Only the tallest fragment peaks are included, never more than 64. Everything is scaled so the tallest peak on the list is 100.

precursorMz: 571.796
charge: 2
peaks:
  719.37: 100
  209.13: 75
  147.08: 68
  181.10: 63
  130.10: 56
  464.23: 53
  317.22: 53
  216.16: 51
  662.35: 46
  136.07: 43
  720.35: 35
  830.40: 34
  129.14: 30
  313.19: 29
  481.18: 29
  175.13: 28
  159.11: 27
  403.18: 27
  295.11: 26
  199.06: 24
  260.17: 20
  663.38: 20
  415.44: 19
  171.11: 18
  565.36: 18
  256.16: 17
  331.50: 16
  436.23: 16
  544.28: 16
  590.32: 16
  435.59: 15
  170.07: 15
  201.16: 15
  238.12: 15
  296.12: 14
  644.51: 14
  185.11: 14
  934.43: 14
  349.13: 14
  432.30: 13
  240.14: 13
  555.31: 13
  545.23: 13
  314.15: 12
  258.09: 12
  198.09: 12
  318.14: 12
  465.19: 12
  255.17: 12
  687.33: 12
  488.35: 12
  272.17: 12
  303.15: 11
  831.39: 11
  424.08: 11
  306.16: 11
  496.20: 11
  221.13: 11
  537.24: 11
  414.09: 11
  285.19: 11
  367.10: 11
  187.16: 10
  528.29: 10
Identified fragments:
147.08 → y1 +K
260.17 → y2 +I
317.22 → y3 +G
464.23 → y4 +F
565.36 → y5 +T
662.35 → y6 +P
719.37 → y7 +G
934.43 → y9 +SQ
209.13 → b2 +(-nh3)-QP
296.12 → b3 +S
424.08 → b4 +Q
481.18 → b5 +G
130.10 → y1-NH3
830.40 → y8-NH3
181.10 → a2
465.19 → y4 13C
663.38 → y6 13C
720.35 → y7 13C
831.39 → y8-NH3 13C
Leading candidate: (-nh3)-QPSQGPTFGIK
Reliability: firm
Formula: C52H79N13O16
Calculated monoisotopic mass: 1141.5768 Da
Intensity explained: 49%
Protein: C-1-tetrahydrofolate synthase, cytoplasmic (Mthfd1, Q922D8)
Protein positions: 411-421
Measured neutral mass: 1141.577 Da

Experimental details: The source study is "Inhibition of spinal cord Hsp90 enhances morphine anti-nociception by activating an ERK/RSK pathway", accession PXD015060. Derived from Mus musculus. Which instrument? Orbitrap Fusion Lumos. Fragment m/z values are accurate only to about 0.5.